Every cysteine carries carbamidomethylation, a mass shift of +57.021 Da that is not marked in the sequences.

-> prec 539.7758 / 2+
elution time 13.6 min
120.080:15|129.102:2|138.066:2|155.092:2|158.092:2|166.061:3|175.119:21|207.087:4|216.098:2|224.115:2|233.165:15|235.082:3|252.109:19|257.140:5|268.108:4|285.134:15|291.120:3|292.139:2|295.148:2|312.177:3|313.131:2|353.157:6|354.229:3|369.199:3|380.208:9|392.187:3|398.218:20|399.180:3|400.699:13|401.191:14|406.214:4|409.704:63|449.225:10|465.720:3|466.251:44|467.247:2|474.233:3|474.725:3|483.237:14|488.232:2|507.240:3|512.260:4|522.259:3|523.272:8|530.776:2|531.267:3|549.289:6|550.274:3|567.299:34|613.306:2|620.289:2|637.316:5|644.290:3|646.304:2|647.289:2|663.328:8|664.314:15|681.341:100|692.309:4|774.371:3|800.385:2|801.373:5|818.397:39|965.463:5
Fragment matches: Imm-F 120.080, y1-NH3 158.092, y1 175.119, int. NT 216.098, int. HN-CO 224.115, a2 233.165, int. HN 252.109, int. FH-CO 257.140, int. FH 285.134, int. PGH 292.139, y2-NH3 295.148, y2 312.177, int. HNT 353.157, y3 369.199, b3-H2O 380.208, b3 398.218, int. FHN 399.180, y7-H2O^2 400.699, y7-NH3^2 401.191, y7^2 409.704, y4-NH3 449.225, y4 466.251, y8-H2O^2 474.233, y8-NH3^2 474.725, y8^2 483.237, b4 512.260, p-H2O^2 530.776, p-NH3^2 531.267, y5-H2O 549.289, y5-NH3 550.274, y5 567.299, b5 613.306, y6-H2O 663.328, y6-NH3 664.314, y6 681.341, y7-H2O 800.385, y7-NH3 801.373, y7 818.397, y8 965.463
Sequence: LFHNTPGHR
Reliability: 90%
Other candidates: n/a
Modifications: none | Molecular formula: C48H71N17O12 | Monoisotopic mass: 1077.5468 Da | Error: -9.0 ppm | Matched intensity: 88% | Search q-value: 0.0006 | Protein match: Transducin beta-like protein 2 (Tbl2, Q9R099) | Location: 393-401 | Species: Mus musculus | Precursor neutral mass: 1077.537 Da

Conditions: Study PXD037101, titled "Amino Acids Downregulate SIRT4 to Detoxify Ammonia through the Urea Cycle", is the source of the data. Organism of origin: Mus musculus. The study asks how amino acids regulate ammonia removal and shows that SIRT4 removes lysine carbamylation from ornithine transcarbamylase (OTC K307) to inactivate it. These two runs are carbamyl-lysine-enriched peptide analyses of mouse liver, used to screen for carbamylated proteins. Sample details: material: liver; extract: carbamyl-lysine peptide immunoenrichment. The digest was prepared with trypsin. Fragmentation was carried out by HCD, with Orbitrap Fusion Lumos as the instrument.